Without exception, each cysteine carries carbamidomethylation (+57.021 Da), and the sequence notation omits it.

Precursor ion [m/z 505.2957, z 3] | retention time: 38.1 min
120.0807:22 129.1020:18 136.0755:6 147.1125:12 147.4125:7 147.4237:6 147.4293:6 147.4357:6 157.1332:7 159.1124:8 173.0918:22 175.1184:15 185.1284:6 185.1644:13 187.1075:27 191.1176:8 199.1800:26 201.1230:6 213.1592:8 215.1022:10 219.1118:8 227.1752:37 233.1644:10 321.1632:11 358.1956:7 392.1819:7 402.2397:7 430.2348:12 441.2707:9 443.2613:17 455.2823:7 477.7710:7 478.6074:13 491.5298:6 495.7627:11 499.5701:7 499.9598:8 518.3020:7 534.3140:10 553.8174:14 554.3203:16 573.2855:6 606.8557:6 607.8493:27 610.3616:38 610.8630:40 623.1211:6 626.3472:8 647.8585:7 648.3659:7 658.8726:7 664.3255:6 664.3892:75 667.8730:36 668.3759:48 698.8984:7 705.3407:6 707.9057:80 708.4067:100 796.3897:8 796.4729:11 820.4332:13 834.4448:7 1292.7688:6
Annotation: 147.1125 y1 +K | 477.7710 y8^2+ | 534.3140 y9^2+ +L | 607.8493 y10^2+ +F | 664.3892 y11^2+ +L | 443.2613 y11^3+ | 707.9057 y12^2+ +S | 187.1075 b2 +VS | 796.4729 b7 | 455.2823 b8^2+ +L | 129.1020 y1-18 | 698.8984 y12-18^2+ | 159.1124 a2 | 120.0807 immonium F | 708.4067 y12^2+ M+1
Leading candidate: VSLFLHVLKTNDK - 99%
Monoisotopic mass: 1512.8664 Da
Bond coverage: 8 of 12
Stretches of unproven order: H6-V7, K9-D12

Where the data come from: Experimental condition: run type: standard. Fragmentation used: HCD. Material: synthetic peptides.